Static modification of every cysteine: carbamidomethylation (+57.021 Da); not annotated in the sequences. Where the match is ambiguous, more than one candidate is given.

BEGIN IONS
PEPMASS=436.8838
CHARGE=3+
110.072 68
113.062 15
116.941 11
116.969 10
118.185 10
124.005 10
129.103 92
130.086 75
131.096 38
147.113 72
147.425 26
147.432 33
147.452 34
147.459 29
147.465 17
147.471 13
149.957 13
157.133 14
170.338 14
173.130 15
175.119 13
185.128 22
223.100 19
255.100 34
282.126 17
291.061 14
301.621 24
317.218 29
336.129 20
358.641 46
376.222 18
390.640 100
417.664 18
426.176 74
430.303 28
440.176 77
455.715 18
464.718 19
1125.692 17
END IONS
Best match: no reliable match
Measured neutral mass: 1307.630 Da

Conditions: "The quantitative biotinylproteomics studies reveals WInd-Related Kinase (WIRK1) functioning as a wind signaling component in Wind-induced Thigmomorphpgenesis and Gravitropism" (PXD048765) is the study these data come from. The sample originates from Arabidopsis thaliana. Sample details: material: aerial parts; treatment: wind 4 m/s for 5 min; genotype: MKK2-TurboID transgenic. Analysis was carried out on Orbitrap Fusion Lumos.